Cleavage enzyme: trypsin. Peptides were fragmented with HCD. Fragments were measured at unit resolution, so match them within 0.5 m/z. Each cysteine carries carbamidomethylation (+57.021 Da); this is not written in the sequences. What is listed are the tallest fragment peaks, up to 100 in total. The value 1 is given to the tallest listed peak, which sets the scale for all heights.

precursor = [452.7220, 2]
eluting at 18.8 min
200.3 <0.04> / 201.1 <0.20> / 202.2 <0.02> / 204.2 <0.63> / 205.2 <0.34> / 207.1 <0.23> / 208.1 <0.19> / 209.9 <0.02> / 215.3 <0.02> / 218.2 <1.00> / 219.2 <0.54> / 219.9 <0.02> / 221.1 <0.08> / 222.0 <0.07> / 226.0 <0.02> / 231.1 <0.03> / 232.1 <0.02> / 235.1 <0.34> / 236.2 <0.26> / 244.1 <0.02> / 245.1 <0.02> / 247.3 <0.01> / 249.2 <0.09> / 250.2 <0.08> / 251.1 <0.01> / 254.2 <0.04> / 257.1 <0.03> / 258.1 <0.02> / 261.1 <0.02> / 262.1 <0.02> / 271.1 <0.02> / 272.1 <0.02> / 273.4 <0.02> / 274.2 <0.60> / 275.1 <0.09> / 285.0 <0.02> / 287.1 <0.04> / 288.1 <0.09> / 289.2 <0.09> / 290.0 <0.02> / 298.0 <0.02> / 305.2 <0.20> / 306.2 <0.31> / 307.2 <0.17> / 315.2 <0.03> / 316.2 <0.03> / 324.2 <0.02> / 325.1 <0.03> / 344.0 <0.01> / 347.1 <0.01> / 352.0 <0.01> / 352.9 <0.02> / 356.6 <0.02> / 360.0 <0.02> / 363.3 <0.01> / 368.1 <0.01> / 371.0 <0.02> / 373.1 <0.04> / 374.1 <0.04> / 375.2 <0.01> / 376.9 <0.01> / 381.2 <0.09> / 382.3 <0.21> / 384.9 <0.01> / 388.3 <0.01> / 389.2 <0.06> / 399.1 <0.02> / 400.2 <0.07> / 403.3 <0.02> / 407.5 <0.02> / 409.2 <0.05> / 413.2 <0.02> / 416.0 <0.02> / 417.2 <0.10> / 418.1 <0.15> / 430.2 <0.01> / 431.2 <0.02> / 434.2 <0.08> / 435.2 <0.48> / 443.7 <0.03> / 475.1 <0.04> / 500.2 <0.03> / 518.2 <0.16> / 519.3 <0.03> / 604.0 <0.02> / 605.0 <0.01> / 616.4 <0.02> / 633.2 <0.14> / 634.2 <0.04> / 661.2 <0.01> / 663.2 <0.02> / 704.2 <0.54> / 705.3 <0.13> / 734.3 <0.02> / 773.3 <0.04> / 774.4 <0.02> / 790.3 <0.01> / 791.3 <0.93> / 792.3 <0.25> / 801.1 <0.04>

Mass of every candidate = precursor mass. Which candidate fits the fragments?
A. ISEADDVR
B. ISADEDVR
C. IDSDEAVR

Answer: B

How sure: 0.99
Peak assignments: 274.2 y2 +VR | 389.2 y3 +D | 518.2 y4 +E | 633.2 y5 +D | 704.2 y6 +A | 791.3 y7 +S | 201.1 b2 +IS | 272.1 b3 +A | 257.1 y2-NH3 | 500.2 y4-H2O | 773.3 y7-H2O | 254.2 b3-H2O | 519.3 y4 M+1 | 634.2 y5 M+1 | 705.3 y6 M+1 | 792.3 y7 M+1